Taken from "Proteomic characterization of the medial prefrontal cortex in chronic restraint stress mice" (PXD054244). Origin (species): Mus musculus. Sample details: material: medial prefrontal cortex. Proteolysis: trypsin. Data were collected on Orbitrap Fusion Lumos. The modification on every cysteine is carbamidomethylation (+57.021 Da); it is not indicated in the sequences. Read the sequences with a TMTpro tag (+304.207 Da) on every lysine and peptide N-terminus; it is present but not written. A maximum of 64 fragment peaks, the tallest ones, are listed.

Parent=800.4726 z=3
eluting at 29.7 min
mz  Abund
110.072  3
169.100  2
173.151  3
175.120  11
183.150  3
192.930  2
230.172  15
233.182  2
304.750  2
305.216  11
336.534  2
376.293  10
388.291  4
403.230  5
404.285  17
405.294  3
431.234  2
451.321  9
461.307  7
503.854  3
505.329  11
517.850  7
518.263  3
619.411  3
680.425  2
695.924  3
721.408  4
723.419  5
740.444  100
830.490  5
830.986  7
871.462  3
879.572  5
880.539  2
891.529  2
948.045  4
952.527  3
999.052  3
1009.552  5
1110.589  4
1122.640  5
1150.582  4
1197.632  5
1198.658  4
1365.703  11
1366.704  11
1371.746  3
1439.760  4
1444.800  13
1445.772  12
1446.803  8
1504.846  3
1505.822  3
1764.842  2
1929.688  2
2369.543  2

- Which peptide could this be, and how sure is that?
  VTPKPASTGPDPLVQQR 99%

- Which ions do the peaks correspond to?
  y6 = 740.444 | b1 = 404.285 | y13 13C = 1366.704 | y13 = 1365.703 | b2 = 505.329 | whole tag = 305.216 | y1 = 175.120 | a1 = 376.293 | b11^2 13C = 830.986 | b4^2 = 517.850 | b11^2 = 830.490 | y9 = 1009.552 | y6-NH3 = 723.419 | y11 = 1197.632 | y15^2 = 948.045 | y10 = 1110.589 | y8 = 952.527 | b8^2 = 695.924 | int(PA) = 169.100 | y3 = 431.234

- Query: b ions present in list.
  b1, b2, b4, b8 and b11.

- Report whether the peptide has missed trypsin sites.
  No, none.

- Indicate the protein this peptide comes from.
  Cyclin-dependent kinase 5 activator 2 (Cdk5r2, O35926), residues 83 to 99.

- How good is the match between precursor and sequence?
  Using the theoretical m/z of 800.4683, one obtains an error of +5.4 ppm.